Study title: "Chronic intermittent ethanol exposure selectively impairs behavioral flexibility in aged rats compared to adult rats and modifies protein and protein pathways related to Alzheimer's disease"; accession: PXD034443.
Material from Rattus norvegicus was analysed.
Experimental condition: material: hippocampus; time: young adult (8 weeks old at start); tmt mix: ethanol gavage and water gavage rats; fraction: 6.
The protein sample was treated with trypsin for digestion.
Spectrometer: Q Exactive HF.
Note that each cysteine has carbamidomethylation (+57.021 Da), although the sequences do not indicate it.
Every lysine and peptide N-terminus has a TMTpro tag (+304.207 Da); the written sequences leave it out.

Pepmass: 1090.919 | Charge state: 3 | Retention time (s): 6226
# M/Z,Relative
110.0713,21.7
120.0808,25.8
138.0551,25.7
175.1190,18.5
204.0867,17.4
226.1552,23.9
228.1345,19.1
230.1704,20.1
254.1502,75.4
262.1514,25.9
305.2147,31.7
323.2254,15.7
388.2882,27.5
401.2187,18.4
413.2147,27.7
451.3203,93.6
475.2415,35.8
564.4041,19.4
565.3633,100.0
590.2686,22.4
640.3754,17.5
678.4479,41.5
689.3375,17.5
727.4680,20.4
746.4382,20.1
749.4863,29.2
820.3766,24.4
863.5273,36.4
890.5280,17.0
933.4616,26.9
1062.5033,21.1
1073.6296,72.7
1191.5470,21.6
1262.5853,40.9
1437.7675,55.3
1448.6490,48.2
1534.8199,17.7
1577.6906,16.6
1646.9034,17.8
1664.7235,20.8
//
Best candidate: TPHLVNLNEDPLMSECLLYYIK [good]
Modified residues: only the fixed ones
Molecular formula: C136[13C]14H238N30[15N]4O42S2
Intensity explained: 24%
Bonds covered: 7 of 21
Stretches of unproven order: T1-H3, L4-D10, L12-L18
Matched peaks:
m/z 110.0713: imm H
m/z 305.2147: intact tag
m/z 451.3203: y(1)
m/z 564.4041: y(2)
m/z 640.3754: b(3)
m/z 727.4680: y(3)
m/z 890.5280: y(4)
m/z 1437.7675: b(10)
m/z 1534.8199: b(11)